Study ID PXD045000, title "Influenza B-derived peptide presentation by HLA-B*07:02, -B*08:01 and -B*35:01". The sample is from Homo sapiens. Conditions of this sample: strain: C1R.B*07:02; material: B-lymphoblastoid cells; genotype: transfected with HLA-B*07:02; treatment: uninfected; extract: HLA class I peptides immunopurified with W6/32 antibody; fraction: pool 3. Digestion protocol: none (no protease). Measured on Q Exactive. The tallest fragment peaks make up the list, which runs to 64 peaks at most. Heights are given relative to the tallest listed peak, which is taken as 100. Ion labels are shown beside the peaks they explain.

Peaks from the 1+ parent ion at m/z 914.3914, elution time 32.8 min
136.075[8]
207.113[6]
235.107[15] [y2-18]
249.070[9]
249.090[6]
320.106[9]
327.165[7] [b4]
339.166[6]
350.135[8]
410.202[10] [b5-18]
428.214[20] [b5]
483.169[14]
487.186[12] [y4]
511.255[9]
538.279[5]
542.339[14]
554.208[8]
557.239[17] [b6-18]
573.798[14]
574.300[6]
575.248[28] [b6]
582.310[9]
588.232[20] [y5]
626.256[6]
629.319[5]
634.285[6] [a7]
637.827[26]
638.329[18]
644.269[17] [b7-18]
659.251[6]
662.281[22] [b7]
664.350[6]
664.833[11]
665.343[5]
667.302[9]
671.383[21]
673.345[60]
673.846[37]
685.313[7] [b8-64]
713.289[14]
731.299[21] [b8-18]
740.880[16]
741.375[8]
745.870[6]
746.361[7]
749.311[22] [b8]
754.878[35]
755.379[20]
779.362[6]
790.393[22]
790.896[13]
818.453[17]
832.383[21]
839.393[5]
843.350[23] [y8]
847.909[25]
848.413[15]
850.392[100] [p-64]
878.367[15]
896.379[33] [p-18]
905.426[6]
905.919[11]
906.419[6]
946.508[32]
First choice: APSATM[+15.9949]SSF
Probability: 0.99
Not ruled out: -
Chemical formula: C38H59N9O15S
Theoretical neutral mass: 913.3851 Da
Precursor mass error: -1.1 ppm
Explained intensity: 37%
Species: Homo sapiens
Measured neutral mass: 913.384 Da
Order not shown by the fragments: P2-A4